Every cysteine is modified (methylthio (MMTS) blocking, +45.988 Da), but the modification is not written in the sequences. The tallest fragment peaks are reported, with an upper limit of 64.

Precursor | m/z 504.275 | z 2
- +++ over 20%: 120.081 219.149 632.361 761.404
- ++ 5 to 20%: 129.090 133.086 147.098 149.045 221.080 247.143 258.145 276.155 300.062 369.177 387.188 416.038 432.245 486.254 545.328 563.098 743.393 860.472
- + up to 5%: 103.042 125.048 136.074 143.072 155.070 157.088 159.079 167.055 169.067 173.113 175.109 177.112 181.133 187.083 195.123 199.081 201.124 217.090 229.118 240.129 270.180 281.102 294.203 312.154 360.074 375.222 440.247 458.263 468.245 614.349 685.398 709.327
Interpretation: FVESLGVEK (confident, 99%)
Modified residues: none
Calculated monoisotopic mass: 1006.5335 Da
Intensity explained: 70%
Bonds covered: 7 of 8
Order not fixed by the main ion series: E8-K9
Labelled peaks:
ion	m/z
imm F	120.081
internal SL	201.124
a2+	219.149
internal VE	229.118
b2+	247.143
y2-H2O+	258.145
internal LGV	270.180
y2+	276.155
y3+	375.222
internal ESLG	387.188
y4+	432.245
y5+	545.328
y6-H2O+	614.349
y6+	632.361
y7-H2O+	743.393
y7+	761.404
y8+	860.472

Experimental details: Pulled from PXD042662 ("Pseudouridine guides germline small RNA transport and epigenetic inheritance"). The sample was obtained from Arabidopsis thaliana. Sample details: extract: anti-GFP immunoprecipitation. Digestion protease: trypsin. Data acquired on Orbitrap Exploris 480.